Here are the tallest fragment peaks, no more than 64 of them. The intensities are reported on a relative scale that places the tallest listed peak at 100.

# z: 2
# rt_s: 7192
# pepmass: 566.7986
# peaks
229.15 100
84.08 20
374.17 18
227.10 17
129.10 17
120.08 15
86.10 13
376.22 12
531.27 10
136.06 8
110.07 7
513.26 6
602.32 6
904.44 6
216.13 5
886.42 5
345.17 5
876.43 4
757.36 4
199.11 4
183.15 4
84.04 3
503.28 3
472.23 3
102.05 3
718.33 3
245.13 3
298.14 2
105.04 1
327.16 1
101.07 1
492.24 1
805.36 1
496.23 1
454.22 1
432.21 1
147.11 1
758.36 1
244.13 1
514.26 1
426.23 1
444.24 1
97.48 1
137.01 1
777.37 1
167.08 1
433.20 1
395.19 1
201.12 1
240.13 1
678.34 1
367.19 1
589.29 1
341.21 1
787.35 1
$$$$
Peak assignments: y2 229.15, y3 376.22, y5 602.32, b2 216.13, b3 345.17, b4 432.21, b5 531.27, b7 757.36, b8 904.44, b2-NH3 199.11, b3-H2O 327.16, b5-H2O 513.26, b8-H2O 886.42, b9-H2O++ 492.24, a5 503.28, a8 876.43, internal-PE 227.10, internal-FP 245.13, internal-PEF 374.17, internal-KESV 444.24, imm E-H2O 84.04, imm K-NH3 84.08, imm L/I 86.10, imm E 102.05, imm F 120.08
Sequence: SKESVPEFPL
Confidence in the match: 99%
Next best: none found
Modified residues: none; Precursor mass error: +1.3 ppm; Backbone bonds with an ion: 6 of 9; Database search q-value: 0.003; Cleavage: one end was not made by the enzyme; Order not fixed by the main ion series: S1-K2, P6-E7, P9-L10

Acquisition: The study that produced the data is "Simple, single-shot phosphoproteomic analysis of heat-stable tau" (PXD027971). The study's record names Macaca mulatta and Rattus norvegicus. Recorded for this sample: material: dorsolateral prefrontal cortex; time: 25.3 years of age; age group: aged; extract: heat-stable fraction, TiO2 phosphopeptide enrichment. The peptides come from proteins digested with trypsin. Tandem mass spectra were obtained on Q Exactive.